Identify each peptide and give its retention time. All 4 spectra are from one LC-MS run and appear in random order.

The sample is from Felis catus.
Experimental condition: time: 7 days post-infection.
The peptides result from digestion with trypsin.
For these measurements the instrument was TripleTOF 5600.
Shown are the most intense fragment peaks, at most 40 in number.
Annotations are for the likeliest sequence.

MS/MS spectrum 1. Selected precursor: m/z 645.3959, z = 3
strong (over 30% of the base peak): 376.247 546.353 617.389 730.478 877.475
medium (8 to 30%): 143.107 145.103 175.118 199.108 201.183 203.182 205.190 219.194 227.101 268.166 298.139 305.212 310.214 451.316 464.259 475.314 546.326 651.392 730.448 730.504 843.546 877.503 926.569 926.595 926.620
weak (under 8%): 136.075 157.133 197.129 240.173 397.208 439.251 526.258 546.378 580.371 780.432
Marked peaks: 451.32 y1 +K(+304.21), 580.37 y2 +E, 651.39 y3 +A, 780.43 y4 +E, 877.50 y5 +P, 439.25 y5^2+, 546.33 y7^2+ +TI, 730.45 y11^2+, 376.25 b1 +(+304.21)-A, 475.31 b2 +V, 546.35 b3 +A, 617.39 b4 +A, 730.48 b5 +L, 843.55 b6 +L, 926.60 b7-H2O, 199.11 int PE-CO, 227.10 int PE, 298.14 int PEA, 305.21 cleaved tag
Likeliest peptide: (+304.21)-AVAALLTIPEAEK(+304.21) - near certain
Recorded at 46.5 min

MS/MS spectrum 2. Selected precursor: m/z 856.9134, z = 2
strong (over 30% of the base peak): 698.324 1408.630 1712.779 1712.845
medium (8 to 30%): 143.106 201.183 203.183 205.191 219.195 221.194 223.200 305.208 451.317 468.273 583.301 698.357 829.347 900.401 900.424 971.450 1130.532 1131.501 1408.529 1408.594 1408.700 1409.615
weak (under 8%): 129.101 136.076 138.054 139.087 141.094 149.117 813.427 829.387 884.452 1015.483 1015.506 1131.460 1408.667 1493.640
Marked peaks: 451.32 y1 +K(+304.21), 813.43 y4 +AC(+57.02)M, 884.45 y5 +A, 1015.51 y6 +M, 1130.53 y7 +D, 468.27 b1 +(+304.21)-Y, 583.30 b2 +D, 698.32 b3 +D, 900.40 b5 +MA, 971.45 b6 +A, 1131.46 b7 +C(+57.02), 136.08 immonium Y
Likeliest peptide: (+304.21)-YDDMAAC(+57.02)MK(+304.21) - near certain
Recorded at 26.3 min

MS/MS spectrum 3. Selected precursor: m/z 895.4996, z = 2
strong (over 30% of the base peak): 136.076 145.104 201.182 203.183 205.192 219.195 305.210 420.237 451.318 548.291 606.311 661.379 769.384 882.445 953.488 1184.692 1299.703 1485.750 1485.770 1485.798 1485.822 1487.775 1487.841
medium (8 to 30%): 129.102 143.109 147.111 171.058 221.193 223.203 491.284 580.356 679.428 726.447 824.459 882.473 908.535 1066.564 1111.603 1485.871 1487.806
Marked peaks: 451.32 y1 +K(+304.21), 580.36 y2 +E, 679.43 y3 +V, 908.54 y5 +TQ, 1184.69 y7 +YL, 1299.70 y8 +D, 491.28 b1 +(+304.21)-W, 606.31 b2 +D, 769.38 b3 +Y, 882.47 b4 +L, 136.08 immonium Y, 305.21 cleaved tag
Likeliest peptide: (+304.21)-WDYLTQVEK(+304.21) - near certain
Recorded at 39.2 min

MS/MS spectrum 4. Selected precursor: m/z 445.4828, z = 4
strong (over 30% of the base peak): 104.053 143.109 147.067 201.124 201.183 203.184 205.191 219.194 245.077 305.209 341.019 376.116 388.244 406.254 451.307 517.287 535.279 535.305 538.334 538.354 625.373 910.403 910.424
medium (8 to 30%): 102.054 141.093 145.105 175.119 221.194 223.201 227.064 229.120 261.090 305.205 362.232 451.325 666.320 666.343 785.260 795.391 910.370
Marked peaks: 451.33 y1 +K(+304.21), 538.35 y2 +S, 625.37 y3 +S, 406.25 b1 +(+304.21)-T, 535.31 b2 +E, 666.34 b3 +M, 795.39 b4 +E, 910.40 b5 +D, 517.29 b2-H2O, 376.12 int MED, 102.05 immonium E, 104.05 immonium M
Likeliest peptide: (+304.21)-TEMEDLMSSK(+304.21) - near certain
Recorded at 31.8 min